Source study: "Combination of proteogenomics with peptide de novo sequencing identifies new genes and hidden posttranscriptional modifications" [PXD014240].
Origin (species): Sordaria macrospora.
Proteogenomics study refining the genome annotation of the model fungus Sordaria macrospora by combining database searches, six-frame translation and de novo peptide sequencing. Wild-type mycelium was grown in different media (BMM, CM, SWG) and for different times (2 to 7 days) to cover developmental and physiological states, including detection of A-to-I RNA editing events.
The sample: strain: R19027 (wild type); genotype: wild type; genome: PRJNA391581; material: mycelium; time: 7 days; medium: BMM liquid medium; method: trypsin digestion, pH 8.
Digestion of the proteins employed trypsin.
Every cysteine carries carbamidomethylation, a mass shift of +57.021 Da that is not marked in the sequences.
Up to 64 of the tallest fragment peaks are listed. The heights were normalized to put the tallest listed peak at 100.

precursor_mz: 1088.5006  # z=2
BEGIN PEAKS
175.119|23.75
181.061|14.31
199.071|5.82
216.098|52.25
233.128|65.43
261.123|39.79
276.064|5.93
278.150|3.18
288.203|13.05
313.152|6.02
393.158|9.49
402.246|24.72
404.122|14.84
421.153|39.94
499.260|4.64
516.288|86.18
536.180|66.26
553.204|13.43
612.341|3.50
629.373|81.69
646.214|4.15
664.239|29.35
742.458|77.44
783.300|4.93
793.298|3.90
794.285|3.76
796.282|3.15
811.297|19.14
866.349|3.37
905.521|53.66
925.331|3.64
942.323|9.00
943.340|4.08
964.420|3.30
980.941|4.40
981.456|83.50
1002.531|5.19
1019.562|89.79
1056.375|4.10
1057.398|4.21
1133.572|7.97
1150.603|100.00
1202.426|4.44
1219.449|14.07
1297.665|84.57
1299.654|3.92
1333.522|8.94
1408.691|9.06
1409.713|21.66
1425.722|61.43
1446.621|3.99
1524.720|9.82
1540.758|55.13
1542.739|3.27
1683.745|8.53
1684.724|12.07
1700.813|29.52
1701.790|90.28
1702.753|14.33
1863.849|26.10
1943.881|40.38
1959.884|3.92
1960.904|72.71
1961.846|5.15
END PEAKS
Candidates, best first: {"SQPYCDQFMNYLLNNLR": "99%"}
Chemical formula: C95H142N26O29S2
Error: -0.5 ppm
Intensity explained: 75%
Protein: Importin-95 (SMACR_05454, A0A8S8ZI08)
Order taken from the database: S1-Q2, Y4-C5
Labelled peaks: y1 at 175.119 | b2-17 at 199.071 | b2 at 216.098 | internal PY-28 at 233.128 | internal PY at 261.123 | internal CD at 276.064 | y2 at 288.203 | b3 at 313.152 | internal FMN at 393.158 | y3 at 402.246 | internal CDQ at 404.122 | internal PYC at 421.153 | y4-17 at 499.260 | y4 at 516.288 | internal PYCD at 536.180 | y5-17 at 612.341 | y5 at 629.373 | internal PYCDQ at 664.239 | y6 at 742.458 | y7 at 905.521 | y8-17 at 1002.531 | y8 at 1019.562 | y9-17 at 1133.572 | y9 at 1150.603 | y10 at 1297.665 | y11-17 at 1408.691 | y11 at 1425.722 | y12 at 1540.758 | y14 at 1863.849 | y15-17 at 1943.881 | y15 at 1960.904